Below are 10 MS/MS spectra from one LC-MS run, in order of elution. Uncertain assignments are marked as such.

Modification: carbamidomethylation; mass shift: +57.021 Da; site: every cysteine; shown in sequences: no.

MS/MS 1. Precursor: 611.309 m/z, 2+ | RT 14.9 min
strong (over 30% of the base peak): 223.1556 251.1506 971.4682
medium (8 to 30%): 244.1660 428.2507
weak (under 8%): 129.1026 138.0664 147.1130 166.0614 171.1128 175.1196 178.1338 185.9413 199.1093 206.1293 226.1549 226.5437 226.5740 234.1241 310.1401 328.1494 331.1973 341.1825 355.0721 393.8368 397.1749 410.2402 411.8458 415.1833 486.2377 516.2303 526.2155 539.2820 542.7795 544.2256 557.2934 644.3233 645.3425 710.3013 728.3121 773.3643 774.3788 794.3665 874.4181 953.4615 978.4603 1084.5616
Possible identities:
- HLPTESEPSPK 0.99
Molecular formula: C53H84N14O19; Calculated monoisotopic mass: 1220.6037 Da; Share of listed intensity explained: 87%; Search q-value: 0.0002; Protein match: 60S ribosomal protein L20 (FOMPIDRAFT_1025390, S8DZB2); Precursor neutral mass: 1220.603 Da
Peaks accounted for:
y1-H2O+	129.1026
y1+	147.1130
internal-PT-CO	171.1128
internal-PT	199.1093
a2+	223.1556
y2-H2O+	226.1549
y2+	244.1660
b2+	251.1506
internal-PTE-H2O	310.1401
internal-PTE	328.1494
y3+	331.1973
y4-H2O+	410.2402
internal-PTES	415.1833
y4+	428.2507
y9++	486.2377
y5-H2O+	539.2820
y10++	542.7795
internal-PTESE	544.2256
y5+	557.2934
y6+	644.3233
y7+	773.3643
b7+	794.3665
y8+	874.4181
y9-H2O+	953.4615
y9+	971.4682
b9+	978.4603
y10+	1084.5616

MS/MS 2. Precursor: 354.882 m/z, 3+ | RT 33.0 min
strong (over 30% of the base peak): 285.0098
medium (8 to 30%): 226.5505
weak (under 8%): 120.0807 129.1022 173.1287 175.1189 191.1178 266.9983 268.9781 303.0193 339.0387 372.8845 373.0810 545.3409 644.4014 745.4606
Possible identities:
- AFVTVEKLR 0.90
Molecular formula: C49H83N13O13; Calculated monoisotopic mass: 1061.6233 Da; Share of listed intensity explained: 8%; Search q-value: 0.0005; Protein match: Uricase (FOMPIDRAFT_1026455, S8EVI9); Precursor neutral mass: 1061.624 Da
Peaks accounted for:
imm F	120.0807
y1+	175.1189
a2+	191.1178
y4+	545.3409
y5+	644.4014
y6+	745.4606

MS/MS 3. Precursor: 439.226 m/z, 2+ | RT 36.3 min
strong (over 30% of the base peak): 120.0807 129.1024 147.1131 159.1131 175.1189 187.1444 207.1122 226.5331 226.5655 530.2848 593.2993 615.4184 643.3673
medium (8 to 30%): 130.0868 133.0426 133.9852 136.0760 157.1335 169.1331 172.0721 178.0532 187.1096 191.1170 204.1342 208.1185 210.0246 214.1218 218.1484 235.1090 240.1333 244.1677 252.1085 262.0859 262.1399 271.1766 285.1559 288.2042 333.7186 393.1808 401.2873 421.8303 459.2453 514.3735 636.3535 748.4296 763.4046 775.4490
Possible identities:
- NGLSLMDK 0.90
Molecular formula: C36H64N10O13S; Calculated monoisotopic mass: 876.4375 Da; Share of listed intensity explained: 20%; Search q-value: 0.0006; Protein match: 3-hydroxybutyryl-CoA dehydrogenase (FOMPIDRAFT_132291, S8ECS8); Precursor neutral mass: 876.437 Da
Peaks accounted for:
y1-H2O+	129.1024
y1-NH3+	130.0868
y1+	147.1131
b2+	172.0721
y2+	262.1399
b3+	285.1559
y3+	393.1808
y5+	593.2993
y7+	763.4046

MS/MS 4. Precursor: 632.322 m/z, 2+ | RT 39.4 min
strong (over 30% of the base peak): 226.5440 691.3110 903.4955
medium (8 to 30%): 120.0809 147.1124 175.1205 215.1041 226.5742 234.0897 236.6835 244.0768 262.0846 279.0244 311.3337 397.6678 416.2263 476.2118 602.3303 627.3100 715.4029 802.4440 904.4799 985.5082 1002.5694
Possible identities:
- CTVTSLGLQER 0.99
Molecular formula: C51H90N16O19S; Calculated monoisotopic mass: 1262.6289 Da; Share of listed intensity explained: 35%; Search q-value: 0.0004; Protein match: Exportin-1/Importin-beta-like domain-containing protein (FOMPIDRAFT_1163505, S8E4K2); Precursor neutral mass: 1262.629 Da
Peaks accounted for:
y1+	175.1205
a2+	234.0897
b2-H2O+	244.0768
b2+	262.0846
y5+	602.3303
y6+	715.4029
y7+	802.4440
y8+	903.4955
y9+	1002.5694

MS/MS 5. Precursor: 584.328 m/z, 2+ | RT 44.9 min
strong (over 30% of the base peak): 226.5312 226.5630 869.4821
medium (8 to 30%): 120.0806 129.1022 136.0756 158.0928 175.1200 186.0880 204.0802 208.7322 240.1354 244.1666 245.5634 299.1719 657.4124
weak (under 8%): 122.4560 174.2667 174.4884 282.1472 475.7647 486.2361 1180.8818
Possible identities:
- NALPDAVAIQR 0.90
Molecular formula: C50H86N16O16; Calculated monoisotopic mass: 1166.6408 Da; Share of listed intensity explained: 43%; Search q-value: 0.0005; Protein match: Eukaryotic translation initiation factor 6 (TIF6, S8EAF1); Precursor neutral mass: 1166.641 Da
Peaks accounted for:
a2+	158.0928
y1+	175.1200
b2+	186.0880
b3-NH3+	282.1472
b3+	299.1719
y6+	657.4124
y8+	869.4821

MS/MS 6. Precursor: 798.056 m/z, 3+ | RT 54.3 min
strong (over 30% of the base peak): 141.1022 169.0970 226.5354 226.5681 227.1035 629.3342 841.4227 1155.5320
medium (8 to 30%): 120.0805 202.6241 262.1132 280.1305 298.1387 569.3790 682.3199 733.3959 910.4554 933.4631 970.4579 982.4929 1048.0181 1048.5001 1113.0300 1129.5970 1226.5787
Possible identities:
- APEFETLQLHAGQEPDPATNAR 0.90
Molecular formula: C103H158N30O36; Calculated monoisotopic mass: 2391.1455 Da; Share of listed intensity explained: 58%; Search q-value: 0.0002; Protein match: O-acetylhomoserine ami (FOMPIDRAFT_1130593, S8DSV9); Precursor neutral mass: 2391.146 Da
Peaks accounted for:
imm F	120.0805
a2+	141.1022
b2+	169.0970
internal-PE	227.1035
b3-H2O+	280.1305
b3+	298.1387
y6+	629.3342
y13++	682.3199
y8+	841.4227
y9+	970.4579
y19++	1048.0181
y11+	1155.5320
y12+	1226.5787

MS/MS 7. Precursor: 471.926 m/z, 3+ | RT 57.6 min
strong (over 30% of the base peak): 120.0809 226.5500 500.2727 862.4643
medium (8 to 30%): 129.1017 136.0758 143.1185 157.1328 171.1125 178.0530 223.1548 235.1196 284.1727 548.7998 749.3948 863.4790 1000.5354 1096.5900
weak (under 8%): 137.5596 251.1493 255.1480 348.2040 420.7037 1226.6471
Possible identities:
- VAFPHLYNSLPR 0.90
Molecular formula: C67H100N18O16; Calculated monoisotopic mass: 1412.7565 Da; Share of listed intensity explained: 49%; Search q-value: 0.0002; Precursor neutral mass: 1412.756 Da
Peaks accounted for:
imm F	120.0809
imm Y	136.0758
a2+	143.1185
b2+	171.1125
internal-HL-CO	223.1548
internal-PH	235.1196
internal-HL	251.1493
y2-NH3+	255.1480
internal-PHL	348.2040
y8++	500.2727
y9++	548.7998
y6+	749.3948
y9+	1096.5900

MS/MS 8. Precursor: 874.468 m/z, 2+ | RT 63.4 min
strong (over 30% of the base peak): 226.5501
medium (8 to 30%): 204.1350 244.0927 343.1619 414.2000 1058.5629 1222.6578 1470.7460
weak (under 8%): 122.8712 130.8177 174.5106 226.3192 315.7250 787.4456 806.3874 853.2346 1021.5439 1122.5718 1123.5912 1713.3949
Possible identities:
- NEVALVTGGM[+15.9949]GTAITLGK 0.90
Molecular formula: C74H130N20O26S; Calculated monoisotopic mass: 1746.9186 Da; Share of listed intensity explained: 25%; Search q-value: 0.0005; Protein match: NAD(P) transhydrogenase, mitochondrial (FOMPIDRAFT_125008, S8ELV9); Precursor neutral mass: 1746.921 Da
Peaks accounted for:
y2+	204.1350
b2+	244.0927
b3+	343.1619
b4+	414.2000
y11+	1021.5439
y12+	1122.5718

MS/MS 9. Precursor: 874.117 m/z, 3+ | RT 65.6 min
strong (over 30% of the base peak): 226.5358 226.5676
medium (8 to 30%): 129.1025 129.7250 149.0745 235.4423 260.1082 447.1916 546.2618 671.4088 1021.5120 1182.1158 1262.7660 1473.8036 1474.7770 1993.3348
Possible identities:
- MQPGYEVLTKPGSLVSM[+15.9949]DPTVQVK 0.60
- anything else 0.40
Precursor neutral mass: 2619.329 Da
Peaks accounted for:
y1-H2O+	129.1025
b2+	260.1082
y6+	671.4088

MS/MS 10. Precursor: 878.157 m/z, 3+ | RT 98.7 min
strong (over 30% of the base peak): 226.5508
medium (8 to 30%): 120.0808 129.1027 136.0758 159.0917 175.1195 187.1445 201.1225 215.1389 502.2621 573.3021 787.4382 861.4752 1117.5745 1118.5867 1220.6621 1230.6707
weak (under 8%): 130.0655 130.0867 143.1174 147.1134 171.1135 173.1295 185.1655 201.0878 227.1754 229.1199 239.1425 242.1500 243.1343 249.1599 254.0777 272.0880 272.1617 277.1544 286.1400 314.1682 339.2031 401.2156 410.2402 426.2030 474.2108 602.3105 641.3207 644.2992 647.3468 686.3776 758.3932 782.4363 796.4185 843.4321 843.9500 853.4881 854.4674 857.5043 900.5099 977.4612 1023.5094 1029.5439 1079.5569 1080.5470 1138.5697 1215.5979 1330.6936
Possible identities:
- VAVSSPQLAPAGIILDAELTLATPER 0.90
Molecular formula: C117H198N30O38; Calculated monoisotopic mass: 2631.4483 Da; Share of listed intensity explained: 19%; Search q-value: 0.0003; Precursor neutral mass: 2631.449 Da
Peaks accounted for:
a2+	143.1174
b2+	171.1135
y1+	175.1195
b4-H2O+	339.2031
y3+	401.2156
y4+	502.2621
y5+	573.3021
y6+	686.3776
b8+	782.4363
y7+	787.4382
b9+	853.4881
y8+	900.5099
y9+	1029.5439
y11+	1215.5979

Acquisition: In terms of species, the sample is from Fomitopsis pinicola. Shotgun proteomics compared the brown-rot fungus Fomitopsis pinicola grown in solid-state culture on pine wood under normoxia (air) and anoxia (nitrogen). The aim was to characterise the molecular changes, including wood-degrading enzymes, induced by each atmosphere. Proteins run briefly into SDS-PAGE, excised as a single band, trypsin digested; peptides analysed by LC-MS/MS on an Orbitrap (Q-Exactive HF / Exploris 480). Proteins were subjected to digestion with trypsin. Acquisition was done on Orbitrap Exploris 480.